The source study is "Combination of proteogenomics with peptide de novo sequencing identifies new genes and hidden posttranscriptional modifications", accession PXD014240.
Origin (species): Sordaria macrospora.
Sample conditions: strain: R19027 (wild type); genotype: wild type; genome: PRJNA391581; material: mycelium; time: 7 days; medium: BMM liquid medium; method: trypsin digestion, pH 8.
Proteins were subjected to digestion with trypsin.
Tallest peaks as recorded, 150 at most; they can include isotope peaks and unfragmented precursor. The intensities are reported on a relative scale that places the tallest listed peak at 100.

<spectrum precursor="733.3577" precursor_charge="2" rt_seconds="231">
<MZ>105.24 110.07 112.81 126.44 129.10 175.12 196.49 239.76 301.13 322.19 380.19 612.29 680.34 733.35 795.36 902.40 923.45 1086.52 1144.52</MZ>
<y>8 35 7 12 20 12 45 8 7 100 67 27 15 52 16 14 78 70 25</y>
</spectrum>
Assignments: y1+ at 175.12, y2+ at 322.19, y5+ at 680.34, y6+ at 795.36, y7+ at 923.45, y8+ at 1086.52, y9++ at 612.29, b3+ at 380.19, b9+ at 1144.52, precursor++ at 733.35, HY internal at 301.13, Imm-H at 110.07
Possible identities:
- IEHYKDDKDFR 99%
Chemical formula: C65H96N18O21 | Calculated mass: 1464.6997 Da | Backbone bonds with an ion: 7 of 10 | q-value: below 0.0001 | Protein: Alpha-1,4 glucan phosphorylase (SMACR_09126, A0A8S8ZGG3) | Protein's organism: Sordaria macrospora | Measured neutral mass: 1464.701 Da | Residues the ladder does not order: I1-E2, D7-D9